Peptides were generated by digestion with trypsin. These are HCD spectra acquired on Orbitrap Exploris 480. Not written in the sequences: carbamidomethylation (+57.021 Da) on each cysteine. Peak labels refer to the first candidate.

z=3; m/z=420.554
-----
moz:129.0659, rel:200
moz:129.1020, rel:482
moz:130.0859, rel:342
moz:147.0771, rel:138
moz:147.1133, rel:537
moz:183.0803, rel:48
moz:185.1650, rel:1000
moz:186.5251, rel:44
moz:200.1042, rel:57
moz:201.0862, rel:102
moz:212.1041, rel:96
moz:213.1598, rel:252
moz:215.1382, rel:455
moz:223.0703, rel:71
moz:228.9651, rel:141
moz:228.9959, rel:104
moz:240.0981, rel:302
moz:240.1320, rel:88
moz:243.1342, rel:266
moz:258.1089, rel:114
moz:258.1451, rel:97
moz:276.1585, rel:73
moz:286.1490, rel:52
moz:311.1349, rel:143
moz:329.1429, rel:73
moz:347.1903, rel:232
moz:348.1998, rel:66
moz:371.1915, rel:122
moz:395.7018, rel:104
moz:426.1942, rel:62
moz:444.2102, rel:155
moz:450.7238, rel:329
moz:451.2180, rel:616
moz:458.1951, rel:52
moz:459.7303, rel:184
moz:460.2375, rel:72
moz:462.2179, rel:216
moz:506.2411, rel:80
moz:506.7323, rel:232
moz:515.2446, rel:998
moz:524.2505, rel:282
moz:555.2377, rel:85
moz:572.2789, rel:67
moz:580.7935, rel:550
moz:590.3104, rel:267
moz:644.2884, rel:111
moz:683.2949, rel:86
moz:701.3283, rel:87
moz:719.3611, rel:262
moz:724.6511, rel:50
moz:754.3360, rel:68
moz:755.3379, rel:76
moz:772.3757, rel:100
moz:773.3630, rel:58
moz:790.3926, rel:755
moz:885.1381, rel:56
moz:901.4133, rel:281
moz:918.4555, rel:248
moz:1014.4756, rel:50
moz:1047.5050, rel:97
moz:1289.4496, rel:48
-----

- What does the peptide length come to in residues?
  11 residues in total.

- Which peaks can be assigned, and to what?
  147.1133 is y1 | 276.1585 is y2 | 347.1903 is y3 | 462.2179 is y4 | 590.3104 is y5 | 719.3611 is y6 | 790.3926 is y7 | 395.7018 is y7++ | 918.4555 is y8 | 459.7303 is y8++ | 1047.5050 is y9 | 524.2505 is y9++ | 580.7935 is y10++ | 213.1598 is b2 | 129.1020 is y1-H2O | 130.0859 is y1-NH3 | 258.1451 is y2-H2O | 444.2102 is y4-H2O | 772.3757 is y7-H2O | 773.3630 is y7-NH3 | 901.4133 is y8-NH3 | 450.7238 is y8-H2O++ | 451.2180 is y8-NH3++ | 515.2446 is y9-H2O++ | 572.2789 is y10-NH3++ | 185.1650 is a2 | 200.1042 is internal-QA | 201.0862 is internal-AE | 215.1382 is internal-LE-CO | 240.0981 is internal-EQ-H2O | 243.1342 is internal-LE | 258.1089 is internal-EQ | 311.1349 is internal-EQA-H2O | 329.1429 is internal-EQA | 371.1915 is internal-LEQ

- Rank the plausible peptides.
  #1 VLEQAEKDAEK | firm, 99%

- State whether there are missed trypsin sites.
  The count is 1, after K7.

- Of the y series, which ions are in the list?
  y1, y2, y3, y4, y5, y6, y7, y8, y9 and y10.